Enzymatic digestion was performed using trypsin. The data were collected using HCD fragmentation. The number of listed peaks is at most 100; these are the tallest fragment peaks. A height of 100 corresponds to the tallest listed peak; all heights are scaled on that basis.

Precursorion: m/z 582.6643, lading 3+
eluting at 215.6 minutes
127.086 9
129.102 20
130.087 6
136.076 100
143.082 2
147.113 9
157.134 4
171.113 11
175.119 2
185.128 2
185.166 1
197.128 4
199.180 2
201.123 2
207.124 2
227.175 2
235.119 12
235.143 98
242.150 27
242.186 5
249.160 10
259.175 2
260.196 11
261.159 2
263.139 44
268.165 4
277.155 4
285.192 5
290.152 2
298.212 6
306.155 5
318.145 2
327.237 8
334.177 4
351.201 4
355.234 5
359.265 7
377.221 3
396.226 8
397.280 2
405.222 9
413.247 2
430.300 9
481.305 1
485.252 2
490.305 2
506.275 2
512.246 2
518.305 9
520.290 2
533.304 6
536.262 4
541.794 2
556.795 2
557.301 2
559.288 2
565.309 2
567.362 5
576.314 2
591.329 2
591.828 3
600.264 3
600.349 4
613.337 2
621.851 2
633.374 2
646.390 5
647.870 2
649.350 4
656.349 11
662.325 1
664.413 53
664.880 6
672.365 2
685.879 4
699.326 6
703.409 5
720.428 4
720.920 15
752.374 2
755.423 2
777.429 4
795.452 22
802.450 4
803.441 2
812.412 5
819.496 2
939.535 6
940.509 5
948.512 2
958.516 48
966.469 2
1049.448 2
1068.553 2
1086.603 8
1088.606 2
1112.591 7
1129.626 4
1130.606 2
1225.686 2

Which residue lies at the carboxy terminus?
K, that is, lysine.

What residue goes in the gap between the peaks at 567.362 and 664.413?
That is a gap of 97.051, so it matches proline (P) (residue mass 97.053).

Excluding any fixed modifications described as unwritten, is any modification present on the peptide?
Yes, namely carbamylation on the N-terminus.

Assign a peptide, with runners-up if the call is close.
(+43.01)-VYLGALKYMPHAVLK
Assignment confidence: near certain, 98%
Next best: -

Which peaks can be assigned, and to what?
  129.102 y1-H2O
  130.087 y1-NH3
  136.076 Y immonium
  143.082 b1
  147.113 y1
  242.150 LGA internal
  242.186 y2-H2O
  260.196 y2
  306.155 PHA internal
  334.177 YLG internal
  355.234 LGAL internal
  359.265 y3
  405.222 PHAV internal
  430.300 y4
  518.305 PHAVL internal
  541.794 b9^2+
  567.362 y5
  591.828 y10-NH3^2+
  600.349 y10^2+
  664.413 y6
  720.920 y13^2+
  795.452 y7
  802.450 y14^2+
  958.516 y8
  1086.603 y9

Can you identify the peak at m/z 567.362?
The ion at m/z 567.362 is y5, corresponding to the last 5 residues (HAVLK), charge 1+.

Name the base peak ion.
Assignment for m/z 136.076: Y immonium, i.e. the immonium ion of tyrosine.

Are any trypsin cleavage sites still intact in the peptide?
1, namely after K7.